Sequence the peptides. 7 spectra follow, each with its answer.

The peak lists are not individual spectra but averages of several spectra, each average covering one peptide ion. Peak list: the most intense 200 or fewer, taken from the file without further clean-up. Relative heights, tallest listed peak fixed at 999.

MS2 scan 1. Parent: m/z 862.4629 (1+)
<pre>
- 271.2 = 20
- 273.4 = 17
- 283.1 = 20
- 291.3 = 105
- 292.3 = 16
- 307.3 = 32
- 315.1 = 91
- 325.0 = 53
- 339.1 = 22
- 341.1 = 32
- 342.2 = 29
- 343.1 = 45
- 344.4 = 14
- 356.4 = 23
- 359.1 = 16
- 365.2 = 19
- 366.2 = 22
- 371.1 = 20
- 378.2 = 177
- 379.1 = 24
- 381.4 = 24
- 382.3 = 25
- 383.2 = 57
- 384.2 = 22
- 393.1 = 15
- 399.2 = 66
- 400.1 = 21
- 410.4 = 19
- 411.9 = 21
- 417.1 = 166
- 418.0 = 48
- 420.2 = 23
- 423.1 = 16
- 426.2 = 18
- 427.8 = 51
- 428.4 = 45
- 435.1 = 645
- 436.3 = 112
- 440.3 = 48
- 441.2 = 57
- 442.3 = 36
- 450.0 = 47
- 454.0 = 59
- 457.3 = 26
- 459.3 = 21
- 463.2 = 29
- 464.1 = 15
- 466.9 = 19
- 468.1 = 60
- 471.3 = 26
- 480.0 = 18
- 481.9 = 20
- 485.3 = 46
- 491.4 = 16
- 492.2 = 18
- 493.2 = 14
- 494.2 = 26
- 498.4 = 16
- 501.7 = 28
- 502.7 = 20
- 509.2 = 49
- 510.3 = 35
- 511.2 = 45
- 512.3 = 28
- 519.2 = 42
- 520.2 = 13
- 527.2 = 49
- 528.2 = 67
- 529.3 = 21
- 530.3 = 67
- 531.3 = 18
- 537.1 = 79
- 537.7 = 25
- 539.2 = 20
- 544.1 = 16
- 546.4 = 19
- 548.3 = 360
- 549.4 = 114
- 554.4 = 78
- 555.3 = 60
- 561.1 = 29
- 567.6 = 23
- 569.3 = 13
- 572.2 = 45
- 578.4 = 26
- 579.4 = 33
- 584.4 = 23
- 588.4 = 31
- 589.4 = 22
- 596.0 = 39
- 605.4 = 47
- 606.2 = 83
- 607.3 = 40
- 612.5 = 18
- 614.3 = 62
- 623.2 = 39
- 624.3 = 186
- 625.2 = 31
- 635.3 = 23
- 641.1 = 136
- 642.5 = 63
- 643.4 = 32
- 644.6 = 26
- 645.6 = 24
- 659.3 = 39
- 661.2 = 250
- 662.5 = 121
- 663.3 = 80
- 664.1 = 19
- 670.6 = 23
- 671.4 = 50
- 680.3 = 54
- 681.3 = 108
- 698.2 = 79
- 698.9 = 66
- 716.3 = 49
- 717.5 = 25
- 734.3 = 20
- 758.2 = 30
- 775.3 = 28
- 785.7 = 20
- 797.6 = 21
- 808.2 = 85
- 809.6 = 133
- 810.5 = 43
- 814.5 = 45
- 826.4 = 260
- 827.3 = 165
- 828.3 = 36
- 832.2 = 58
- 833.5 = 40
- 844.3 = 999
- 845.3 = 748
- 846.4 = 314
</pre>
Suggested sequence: SNLLGSSGK
Certainty: 0.99
Next best: none
Molecular formula: C35H63N11O14
Order not shown by the fragments: S1-N2, S7-K9
Labelled peaks:
m/z 291.3: y3
m/z 315.1: b3
m/z 378.2: y4
m/z 379.1: y4 13C
m/z 417.1: y5-H2O
m/z 418.0: y5-H2O 13C
m/z 435.1: y5
m/z 436.3: y5 13C
m/z 548.3: y6
m/z 549.4: y6 13C
m/z 641.1: b7-H2O
m/z 661.2: y7
m/z 844.3: parent-H2O

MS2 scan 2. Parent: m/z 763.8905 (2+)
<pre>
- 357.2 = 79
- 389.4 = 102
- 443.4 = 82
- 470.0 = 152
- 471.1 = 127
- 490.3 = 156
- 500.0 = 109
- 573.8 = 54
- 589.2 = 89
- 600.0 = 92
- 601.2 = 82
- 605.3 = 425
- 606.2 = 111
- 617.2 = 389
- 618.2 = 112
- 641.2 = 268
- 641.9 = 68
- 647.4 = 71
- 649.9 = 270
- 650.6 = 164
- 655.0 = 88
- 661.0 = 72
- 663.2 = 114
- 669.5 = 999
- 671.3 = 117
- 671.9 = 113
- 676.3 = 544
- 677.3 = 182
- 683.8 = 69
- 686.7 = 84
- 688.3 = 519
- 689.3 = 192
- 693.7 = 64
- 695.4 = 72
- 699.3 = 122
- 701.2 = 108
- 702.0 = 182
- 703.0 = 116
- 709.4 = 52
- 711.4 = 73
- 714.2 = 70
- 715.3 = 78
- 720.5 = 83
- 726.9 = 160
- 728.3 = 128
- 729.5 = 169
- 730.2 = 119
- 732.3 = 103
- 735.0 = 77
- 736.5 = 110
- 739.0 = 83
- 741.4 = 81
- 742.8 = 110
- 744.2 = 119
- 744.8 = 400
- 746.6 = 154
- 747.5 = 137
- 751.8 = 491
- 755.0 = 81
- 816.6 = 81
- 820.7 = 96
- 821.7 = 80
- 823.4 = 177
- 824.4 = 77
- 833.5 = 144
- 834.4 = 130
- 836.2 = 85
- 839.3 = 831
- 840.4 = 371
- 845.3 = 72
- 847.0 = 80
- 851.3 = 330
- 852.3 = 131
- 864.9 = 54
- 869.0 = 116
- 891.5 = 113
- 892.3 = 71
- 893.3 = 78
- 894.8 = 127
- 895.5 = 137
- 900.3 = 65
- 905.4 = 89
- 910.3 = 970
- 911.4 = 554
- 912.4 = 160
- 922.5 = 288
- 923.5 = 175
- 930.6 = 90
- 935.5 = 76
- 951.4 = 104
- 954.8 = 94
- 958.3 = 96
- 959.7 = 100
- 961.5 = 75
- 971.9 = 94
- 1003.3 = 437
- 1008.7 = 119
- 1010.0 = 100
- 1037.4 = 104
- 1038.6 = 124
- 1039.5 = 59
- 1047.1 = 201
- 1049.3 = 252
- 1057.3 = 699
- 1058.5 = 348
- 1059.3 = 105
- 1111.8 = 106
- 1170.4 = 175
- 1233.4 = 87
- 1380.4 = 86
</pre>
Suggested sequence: VEQLFAYADTIEK
Certainty: 0.99
Next best: none
Molecular formula: C70H107N15O23
Species: Escherichia coli
Order not shown by the fragments: T10-K13
Labelled peaks:
m/z 357.2: b3
m/z 490.3: y4
m/z 589.2: a5
m/z 605.3: y5
m/z 606.2: y5 13C
m/z 617.2: b5
m/z 618.2: b5 13C
m/z 649.9: y11^2
m/z 676.3: y6
m/z 677.3: y6 13C
m/z 688.3: b6
m/z 689.3: b6 13C
m/z 714.2: y12^2
m/z 755.0: parent-H2O^2
m/z 839.3: y7
m/z 840.4: y7 13C
m/z 851.3: b7
m/z 852.3: b7 13C
m/z 893.3: y8-NH3
m/z 910.3: y8
m/z 911.4: y8 13C
m/z 922.5: b8
m/z 923.5: b8 13C
m/z 1037.4: b9
m/z 1057.3: y9
m/z 1058.5: y9 13C
m/z 1170.4: y10

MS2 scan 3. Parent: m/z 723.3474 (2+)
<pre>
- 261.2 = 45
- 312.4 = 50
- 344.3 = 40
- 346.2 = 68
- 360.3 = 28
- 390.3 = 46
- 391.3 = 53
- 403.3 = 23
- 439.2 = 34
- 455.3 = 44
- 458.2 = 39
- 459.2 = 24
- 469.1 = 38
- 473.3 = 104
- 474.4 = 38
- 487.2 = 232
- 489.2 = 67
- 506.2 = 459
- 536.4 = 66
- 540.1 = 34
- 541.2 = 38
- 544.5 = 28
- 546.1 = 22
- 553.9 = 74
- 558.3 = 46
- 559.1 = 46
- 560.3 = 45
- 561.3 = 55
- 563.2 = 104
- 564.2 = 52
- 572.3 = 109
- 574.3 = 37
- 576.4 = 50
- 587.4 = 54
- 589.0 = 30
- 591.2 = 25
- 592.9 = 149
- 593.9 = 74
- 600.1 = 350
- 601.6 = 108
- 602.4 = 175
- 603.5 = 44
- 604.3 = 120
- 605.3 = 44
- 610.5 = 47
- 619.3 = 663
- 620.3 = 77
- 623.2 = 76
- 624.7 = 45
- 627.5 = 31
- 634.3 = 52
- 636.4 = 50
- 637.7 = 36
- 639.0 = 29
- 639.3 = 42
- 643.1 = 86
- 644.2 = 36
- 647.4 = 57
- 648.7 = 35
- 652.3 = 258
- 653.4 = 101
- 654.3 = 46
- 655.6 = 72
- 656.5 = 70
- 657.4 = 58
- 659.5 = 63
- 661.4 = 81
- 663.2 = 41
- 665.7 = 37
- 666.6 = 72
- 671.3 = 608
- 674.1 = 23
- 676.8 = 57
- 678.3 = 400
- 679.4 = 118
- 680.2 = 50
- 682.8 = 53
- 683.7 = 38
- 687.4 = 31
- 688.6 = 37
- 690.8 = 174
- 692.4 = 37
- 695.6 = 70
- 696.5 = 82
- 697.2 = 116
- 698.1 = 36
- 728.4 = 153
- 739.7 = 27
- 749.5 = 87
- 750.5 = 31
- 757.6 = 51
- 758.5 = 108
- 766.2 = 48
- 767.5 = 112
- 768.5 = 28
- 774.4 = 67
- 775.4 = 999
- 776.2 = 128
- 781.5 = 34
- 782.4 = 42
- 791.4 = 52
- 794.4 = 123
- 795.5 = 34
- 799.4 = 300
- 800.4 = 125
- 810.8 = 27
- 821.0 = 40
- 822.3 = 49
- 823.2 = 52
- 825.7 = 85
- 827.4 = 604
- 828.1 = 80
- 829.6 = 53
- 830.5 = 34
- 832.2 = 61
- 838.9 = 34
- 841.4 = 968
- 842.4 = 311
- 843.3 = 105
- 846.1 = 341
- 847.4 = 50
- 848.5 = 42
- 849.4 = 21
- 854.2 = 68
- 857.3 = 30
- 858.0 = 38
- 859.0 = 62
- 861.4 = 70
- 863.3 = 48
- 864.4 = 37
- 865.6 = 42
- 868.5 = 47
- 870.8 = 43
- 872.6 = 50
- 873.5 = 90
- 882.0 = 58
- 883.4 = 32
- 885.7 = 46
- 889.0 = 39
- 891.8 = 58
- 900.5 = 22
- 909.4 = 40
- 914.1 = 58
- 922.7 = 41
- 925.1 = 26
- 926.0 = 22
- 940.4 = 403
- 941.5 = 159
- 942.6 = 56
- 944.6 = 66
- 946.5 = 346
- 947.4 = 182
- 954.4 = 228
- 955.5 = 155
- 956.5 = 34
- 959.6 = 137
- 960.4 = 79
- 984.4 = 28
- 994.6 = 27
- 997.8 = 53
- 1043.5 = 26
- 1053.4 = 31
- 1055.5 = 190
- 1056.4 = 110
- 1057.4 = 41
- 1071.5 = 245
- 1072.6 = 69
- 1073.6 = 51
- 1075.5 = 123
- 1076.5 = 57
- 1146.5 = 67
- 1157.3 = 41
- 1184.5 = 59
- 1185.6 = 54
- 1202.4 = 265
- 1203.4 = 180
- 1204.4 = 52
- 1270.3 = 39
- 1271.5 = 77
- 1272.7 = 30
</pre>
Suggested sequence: Q[-17.0265]DLM[+15.9949]LAGVIC[+57.0215]GNR
Certainty: 0.99
Next best: none
Molecular formula: C59H100N18O20S2
Species: Escherichia coli
Order not shown by the fragments: Q1-M4, G11-N12
Labelled peaks:
m/z 346.2: y3
m/z 487.2: b4
m/z 489.2: y4-NH3
m/z 506.2: y4
m/z 572.3: a5
m/z 600.1: b5
m/z 619.3: y5
m/z 620.3: y5 13C
m/z 671.3: b6
m/z 728.4: b7
m/z 775.4: y7
m/z 827.4: b8
m/z 940.4: b9
m/z 941.5: b9 13C
m/z 959.6: y9
m/z 960.4: y9 13C
m/z 1271.5: b12
m/z 1272.7: b12 13C

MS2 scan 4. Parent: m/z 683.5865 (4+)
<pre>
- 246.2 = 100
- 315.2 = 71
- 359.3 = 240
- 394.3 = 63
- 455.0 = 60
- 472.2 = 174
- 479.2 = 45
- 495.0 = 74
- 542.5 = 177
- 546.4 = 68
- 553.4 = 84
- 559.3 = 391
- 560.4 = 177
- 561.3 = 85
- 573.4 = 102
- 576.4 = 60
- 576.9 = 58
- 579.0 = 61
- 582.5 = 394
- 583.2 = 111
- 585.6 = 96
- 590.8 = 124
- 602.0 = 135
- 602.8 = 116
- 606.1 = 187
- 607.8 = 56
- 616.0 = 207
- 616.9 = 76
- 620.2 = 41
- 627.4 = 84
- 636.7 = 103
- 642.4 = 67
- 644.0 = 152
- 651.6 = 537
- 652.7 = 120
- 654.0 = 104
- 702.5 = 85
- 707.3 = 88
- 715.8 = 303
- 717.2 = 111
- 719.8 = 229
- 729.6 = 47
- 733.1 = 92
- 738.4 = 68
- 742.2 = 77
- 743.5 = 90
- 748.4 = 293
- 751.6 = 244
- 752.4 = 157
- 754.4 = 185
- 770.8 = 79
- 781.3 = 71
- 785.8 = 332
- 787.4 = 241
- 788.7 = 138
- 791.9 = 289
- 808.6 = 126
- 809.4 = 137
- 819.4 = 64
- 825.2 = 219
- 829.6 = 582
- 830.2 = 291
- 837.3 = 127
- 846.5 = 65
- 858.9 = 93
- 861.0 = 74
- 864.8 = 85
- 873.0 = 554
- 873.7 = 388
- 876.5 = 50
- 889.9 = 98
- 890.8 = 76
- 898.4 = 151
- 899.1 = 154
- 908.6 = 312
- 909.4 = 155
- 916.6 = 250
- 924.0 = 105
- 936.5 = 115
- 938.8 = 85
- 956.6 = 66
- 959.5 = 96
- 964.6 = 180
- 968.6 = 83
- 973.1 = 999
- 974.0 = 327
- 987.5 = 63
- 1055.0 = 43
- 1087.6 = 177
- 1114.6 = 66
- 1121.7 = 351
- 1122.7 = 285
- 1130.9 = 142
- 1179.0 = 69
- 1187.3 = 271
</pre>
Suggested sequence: VSDHALDVVM[+15.9949]FAEANEAELDSILAR
Certainty: 0.99
Next best: none
Molecular formula: C117H187N31O42S
Species: Escherichia coli
Order not shown by the fragments: V1-L6, F11-N15, L19-D20, A24-R25
Labelled peaks:
m/z 246.2: y2
m/z 359.3: y3
m/z 394.3: y7^2
m/z 472.2: y4
m/z 559.3: y5
m/z 560.4: y5 13C
m/z 616.0: b11^2 or y11^2
m/z 651.6: y12^2 or b12^2
m/z 715.8: b13^2 or y13^2
m/z 738.4: b7
m/z 751.6: y14^2 or b14^2
m/z 787.4: y7
m/z 808.6: b15^2
m/z 819.4: b8-H2O
m/z 825.2: y15^2
m/z 837.3: b8
m/z 873.0: b16^2
m/z 908.6: b17^2
m/z 916.6: y8
m/z 936.5: b9
m/z 973.1: b18^2
m/z 987.5: y9
m/z 1055.0: y19^2
m/z 1121.7: b21-H2O^2
m/z 1130.9: b21^2
m/z 1187.3: b22^2

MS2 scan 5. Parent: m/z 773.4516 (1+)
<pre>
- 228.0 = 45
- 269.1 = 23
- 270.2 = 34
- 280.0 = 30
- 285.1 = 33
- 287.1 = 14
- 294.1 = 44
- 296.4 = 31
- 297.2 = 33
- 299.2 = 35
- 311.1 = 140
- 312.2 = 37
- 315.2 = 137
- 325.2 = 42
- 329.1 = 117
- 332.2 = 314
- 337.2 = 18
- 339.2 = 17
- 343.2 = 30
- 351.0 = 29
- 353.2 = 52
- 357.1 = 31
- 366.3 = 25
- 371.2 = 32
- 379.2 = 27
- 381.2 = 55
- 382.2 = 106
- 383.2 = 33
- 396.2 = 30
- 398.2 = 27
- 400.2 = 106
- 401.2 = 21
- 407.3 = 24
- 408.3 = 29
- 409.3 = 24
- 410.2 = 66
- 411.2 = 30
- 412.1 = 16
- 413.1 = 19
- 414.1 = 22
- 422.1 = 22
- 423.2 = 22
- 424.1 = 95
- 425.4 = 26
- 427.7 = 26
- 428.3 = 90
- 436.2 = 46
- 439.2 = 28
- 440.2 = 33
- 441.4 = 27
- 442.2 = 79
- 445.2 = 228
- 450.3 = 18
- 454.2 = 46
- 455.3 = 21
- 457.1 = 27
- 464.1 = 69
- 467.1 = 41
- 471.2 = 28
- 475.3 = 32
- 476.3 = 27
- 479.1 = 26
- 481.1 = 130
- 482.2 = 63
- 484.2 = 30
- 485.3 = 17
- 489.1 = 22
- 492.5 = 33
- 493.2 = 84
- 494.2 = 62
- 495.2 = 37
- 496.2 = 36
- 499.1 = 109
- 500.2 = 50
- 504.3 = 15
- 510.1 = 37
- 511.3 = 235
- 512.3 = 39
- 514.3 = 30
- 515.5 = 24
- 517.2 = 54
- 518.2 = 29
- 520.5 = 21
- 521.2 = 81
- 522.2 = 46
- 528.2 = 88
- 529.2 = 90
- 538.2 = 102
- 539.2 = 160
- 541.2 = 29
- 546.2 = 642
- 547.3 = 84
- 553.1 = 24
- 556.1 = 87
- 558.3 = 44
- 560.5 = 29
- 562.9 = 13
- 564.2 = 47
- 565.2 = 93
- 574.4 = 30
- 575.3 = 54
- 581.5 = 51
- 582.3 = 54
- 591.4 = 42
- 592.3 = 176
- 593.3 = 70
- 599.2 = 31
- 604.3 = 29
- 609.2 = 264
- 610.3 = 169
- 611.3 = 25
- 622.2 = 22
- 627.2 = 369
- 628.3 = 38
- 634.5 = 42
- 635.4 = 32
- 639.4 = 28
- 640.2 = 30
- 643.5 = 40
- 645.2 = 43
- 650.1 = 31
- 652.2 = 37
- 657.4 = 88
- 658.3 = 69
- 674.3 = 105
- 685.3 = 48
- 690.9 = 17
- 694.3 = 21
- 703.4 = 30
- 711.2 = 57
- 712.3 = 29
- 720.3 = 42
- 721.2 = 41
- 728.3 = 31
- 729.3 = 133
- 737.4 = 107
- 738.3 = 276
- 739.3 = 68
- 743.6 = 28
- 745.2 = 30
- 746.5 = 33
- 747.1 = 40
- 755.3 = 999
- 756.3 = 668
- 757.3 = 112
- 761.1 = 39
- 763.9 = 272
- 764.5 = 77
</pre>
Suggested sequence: VQTLNAK
Certainty: 0.99
Next best: none
Molecular formula: C33H60N10O11
Order not shown by the fragments: N5-A6
Labelled peaks:
m/z 329.1: b3
m/z 332.2: y3
m/z 424.1: b4-H2O
m/z 445.2: y4
m/z 528.2: a5 or y5-H2O
m/z 529.2: y5-NH3
m/z 538.2: b5-H2O
m/z 546.2: y5
m/z 547.3: y5 13C
m/z 609.2: b6-H2O
m/z 627.2: b6
m/z 628.3: b6 13C
m/z 674.3: y6
m/z 755.3: parent-H2O

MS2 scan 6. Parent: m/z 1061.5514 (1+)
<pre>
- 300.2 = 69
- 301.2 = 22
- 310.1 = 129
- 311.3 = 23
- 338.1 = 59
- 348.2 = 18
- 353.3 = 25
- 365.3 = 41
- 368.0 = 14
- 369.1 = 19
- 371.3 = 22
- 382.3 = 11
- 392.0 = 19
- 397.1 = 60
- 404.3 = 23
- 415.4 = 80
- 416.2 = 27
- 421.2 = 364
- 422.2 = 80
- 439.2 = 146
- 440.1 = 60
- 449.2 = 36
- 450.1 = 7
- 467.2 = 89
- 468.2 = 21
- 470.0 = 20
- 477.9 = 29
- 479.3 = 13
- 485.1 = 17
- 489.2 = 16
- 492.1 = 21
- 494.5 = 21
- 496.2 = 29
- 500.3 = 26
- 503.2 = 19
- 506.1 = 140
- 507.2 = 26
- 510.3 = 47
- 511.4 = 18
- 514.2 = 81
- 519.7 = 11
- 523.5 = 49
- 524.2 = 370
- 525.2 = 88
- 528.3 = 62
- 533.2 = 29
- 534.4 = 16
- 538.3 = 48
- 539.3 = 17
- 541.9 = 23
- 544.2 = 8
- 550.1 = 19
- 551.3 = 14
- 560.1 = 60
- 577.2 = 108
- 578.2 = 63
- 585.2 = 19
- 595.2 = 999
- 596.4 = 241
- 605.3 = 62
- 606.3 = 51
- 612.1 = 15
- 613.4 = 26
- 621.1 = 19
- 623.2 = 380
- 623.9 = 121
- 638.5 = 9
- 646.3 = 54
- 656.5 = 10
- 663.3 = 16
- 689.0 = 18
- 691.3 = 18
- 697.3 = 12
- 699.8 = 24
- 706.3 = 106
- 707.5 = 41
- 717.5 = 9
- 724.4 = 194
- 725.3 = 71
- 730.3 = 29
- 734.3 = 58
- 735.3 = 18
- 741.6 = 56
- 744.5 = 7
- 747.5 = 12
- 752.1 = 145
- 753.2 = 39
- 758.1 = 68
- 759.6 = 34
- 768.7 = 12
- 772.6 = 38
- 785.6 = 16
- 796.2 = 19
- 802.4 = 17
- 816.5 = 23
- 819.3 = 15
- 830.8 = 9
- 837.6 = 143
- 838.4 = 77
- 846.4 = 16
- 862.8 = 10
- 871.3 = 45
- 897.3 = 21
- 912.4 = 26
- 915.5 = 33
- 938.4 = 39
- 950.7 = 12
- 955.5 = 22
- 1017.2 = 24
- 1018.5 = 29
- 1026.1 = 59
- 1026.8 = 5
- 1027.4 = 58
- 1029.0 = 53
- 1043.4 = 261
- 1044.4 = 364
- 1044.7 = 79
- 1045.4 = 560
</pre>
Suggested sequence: Q[-17.0265]ILEGVEYK
Certainty: 0.99
Next best: none
Molecular formula: C49H76N10O16
Species: Escherichia coli
Order not shown by the fragments: Q1-E4, E7-K9
Labelled peaks:
m/z 310.1: y2 or a3
m/z 421.2: y3-H2O
m/z 422.2: y3-H2O 13C
m/z 439.2: y3 or a4
m/z 467.2: b4
m/z 468.2: b4 13C
m/z 506.1: b5-H2O
m/z 507.2: b5-H2O 13C
m/z 524.2: b5
m/z 525.2: b5 13C
m/z 577.2: y5-H2O
m/z 595.2: y5
m/z 623.2: b6
m/z 706.3: y6-H2O
m/z 724.4: a7 or y6
m/z 1043.4: parent-H2O
m/z 1044.4: parent-NH3

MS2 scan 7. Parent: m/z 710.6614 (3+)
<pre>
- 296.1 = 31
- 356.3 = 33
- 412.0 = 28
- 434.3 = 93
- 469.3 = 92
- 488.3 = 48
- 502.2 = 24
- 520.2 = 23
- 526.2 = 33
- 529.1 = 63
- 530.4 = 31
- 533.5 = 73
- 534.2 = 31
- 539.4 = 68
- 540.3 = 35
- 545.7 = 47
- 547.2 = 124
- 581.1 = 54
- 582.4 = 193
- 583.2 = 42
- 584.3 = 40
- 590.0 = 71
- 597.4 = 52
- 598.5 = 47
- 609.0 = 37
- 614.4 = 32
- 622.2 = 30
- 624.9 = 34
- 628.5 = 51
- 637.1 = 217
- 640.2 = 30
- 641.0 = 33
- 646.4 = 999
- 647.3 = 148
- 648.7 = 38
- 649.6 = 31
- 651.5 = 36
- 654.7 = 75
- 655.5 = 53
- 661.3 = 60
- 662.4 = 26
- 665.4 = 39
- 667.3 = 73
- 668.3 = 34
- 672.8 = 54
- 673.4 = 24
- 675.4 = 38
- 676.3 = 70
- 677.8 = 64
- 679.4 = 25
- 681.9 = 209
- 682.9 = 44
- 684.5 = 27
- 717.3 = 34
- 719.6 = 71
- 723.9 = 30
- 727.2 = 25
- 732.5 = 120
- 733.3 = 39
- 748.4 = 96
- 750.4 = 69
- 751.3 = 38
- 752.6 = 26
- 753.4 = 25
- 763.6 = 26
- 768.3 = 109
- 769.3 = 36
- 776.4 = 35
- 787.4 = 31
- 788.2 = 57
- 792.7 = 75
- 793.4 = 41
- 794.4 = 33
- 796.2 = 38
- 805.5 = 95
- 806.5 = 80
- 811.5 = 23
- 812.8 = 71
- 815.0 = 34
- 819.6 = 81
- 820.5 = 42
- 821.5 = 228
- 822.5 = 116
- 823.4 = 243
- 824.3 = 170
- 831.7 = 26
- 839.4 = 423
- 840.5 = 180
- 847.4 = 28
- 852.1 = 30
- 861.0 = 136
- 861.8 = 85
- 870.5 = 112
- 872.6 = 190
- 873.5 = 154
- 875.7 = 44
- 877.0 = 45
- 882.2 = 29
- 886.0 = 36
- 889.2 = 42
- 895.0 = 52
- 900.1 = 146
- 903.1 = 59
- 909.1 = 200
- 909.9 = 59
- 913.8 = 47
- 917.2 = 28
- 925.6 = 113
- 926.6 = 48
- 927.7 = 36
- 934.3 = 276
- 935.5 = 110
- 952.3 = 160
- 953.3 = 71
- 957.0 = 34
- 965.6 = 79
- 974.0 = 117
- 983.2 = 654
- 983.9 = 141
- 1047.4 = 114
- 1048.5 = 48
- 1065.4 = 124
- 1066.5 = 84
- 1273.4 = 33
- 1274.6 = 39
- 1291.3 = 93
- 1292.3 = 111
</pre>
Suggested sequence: VTLPQQTAPELEEFHEDM[+15.9949]
Certainty: 0.99
Next best: none
Molecular formula: C92H140N22O34S
Species: Escherichia coli
Order not shown by the fragments: V1-L3, P4-Q6, P9-E10, E13-F14
Labelled peaks:
m/z 529.1: y4-H2O
m/z 547.2: y4
m/z 646.4: y10^2
m/z 667.3: b6
m/z 668.3: b6 13C
m/z 681.9: y11^2
m/z 732.5: y12^2
m/z 750.4: b7-H2O
m/z 751.3: b7-H2O 13C
m/z 768.3: b7
m/z 769.3: b7 13C
m/z 821.5: b8-H2O
m/z 822.5: b8-H2O 13C
m/z 823.4: y6
m/z 839.4: b8
m/z 840.5: b8 13C
m/z 861.0: b15^2
m/z 900.1: y15-H2O^2
m/z 909.1: y15^2
m/z 925.6: b16^2
m/z 934.3: y7-H2O
m/z 952.3: y7
m/z 953.3: y7 13C
m/z 974.0: b17-H2O^2
m/z 983.2: b17^2
m/z 1047.4: y8-H2O
m/z 1065.4: y8
m/z 1066.5: y8 13C

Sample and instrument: This sample is of Escherichia coli origin. The technique used to fragment the peptides was CID. MS2 resolution: low (0.5 m/z tolerance).